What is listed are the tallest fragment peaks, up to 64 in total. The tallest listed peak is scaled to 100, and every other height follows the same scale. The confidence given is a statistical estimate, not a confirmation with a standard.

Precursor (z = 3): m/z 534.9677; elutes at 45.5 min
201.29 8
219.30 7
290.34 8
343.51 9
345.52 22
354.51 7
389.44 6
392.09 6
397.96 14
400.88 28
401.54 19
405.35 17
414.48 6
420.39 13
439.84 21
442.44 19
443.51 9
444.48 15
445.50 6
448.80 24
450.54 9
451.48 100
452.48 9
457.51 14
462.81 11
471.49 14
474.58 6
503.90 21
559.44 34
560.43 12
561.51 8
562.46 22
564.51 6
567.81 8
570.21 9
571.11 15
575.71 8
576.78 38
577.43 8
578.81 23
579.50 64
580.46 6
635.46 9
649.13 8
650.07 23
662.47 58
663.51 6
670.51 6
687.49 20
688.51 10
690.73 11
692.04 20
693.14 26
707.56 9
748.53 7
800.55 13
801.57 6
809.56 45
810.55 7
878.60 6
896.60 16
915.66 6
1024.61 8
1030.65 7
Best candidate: (+304.21)-DLEFSQQK(+304.21), probability 0.99
Modified residues: an iTRAQ 8-plex tag on the N-terminus and an iTRAQ 8-plex tag on K8
Chemical formula: C57[13C]14H115N17[15N]2O22
Theoretical neutral mass: 1601.8874 Da
Precursor mass error: -3.8 ppm
Neutral mass: 1601.881 Da
Order not shown by the fragments: L2-E3
Annotation:
451.48	y1+
579.50	y2+
290.34	y2++
707.56	y3+
354.51	y3++
397.96	y4++
471.49	y5++
420.39	b1+
662.47	b3+
809.56	b4+
405.35	b4++
896.60	b5+
448.80	b5++
1024.61	b6+
576.78	b7++
562.46	y2-NH3+
878.60	b5-H2O+
439.84	b5-H2O++
503.90	b6-H2O++
567.81	b7-H2O++
452.48	y1+ M+1
580.46	y2+ M+1
663.51	b3+ M+1
810.55	b4+ M+1

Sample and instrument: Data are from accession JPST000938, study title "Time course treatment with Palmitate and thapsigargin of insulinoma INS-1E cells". The sample is from Rattus rattus. Experimental condition: material: INS-1E insulinoma cells; strain: INS-1E. The proteins underwent trypsin digestion. The instrument in this experiment was LTQ Orbitrap Velos; ions were fragmented by CID. Expect fragment mass errors of up to 0.5 m/z.